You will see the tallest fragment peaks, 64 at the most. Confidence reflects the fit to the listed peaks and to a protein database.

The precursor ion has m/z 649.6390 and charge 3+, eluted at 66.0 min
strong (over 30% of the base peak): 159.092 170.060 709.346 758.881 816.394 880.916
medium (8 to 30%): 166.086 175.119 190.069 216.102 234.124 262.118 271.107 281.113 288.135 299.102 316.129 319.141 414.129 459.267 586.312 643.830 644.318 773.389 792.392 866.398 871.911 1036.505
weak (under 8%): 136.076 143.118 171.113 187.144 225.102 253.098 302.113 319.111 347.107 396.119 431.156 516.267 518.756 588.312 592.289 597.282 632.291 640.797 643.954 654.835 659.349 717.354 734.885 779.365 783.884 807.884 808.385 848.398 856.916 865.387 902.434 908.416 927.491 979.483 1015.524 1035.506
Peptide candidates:
* WEDVMDRLENAEGQVR (very strong, 99%)
Modified residues: none
Chemical formula: C81H127N25O29S
Theoretical neutral mass: 1945.8952 Da
Precursor mass error: -0.0 ppm
Backbone bonds with an ion: 13 of 15
Precursor neutral mass: 1945.895 Da
Order not shown by the fragments: G13-V15
Explained peaks:
* 159.092 = imm. W
* 175.119 = y1
* 288.135 = a2
* 316.129 = b2
* 431.156 = b3
* 459.267 = y4
* 586.312 = y10++
* 588.312 = y5
* 643.830 = y11++
* 659.349 = y6
* 709.346 = y12++
* 758.881 = y13++
* 773.389 = y7
* 807.884 = y14-NH3++
* 808.385 = y14-NH3++ 13C
* 816.394 = y14++
* 871.911 = y15-H2O++
* 880.916 = y15++
* 902.434 = y8
* 1015.524 = y9

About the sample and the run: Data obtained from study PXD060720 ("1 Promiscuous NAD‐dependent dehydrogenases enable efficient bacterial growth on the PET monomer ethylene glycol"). Organism(s): Paracoccus denitrificans SD1. Sample details: material: cells. Peptides were generated by digestion with trypsin. Spectra from Orbitrap Exploris 480, fragmentation method HCD.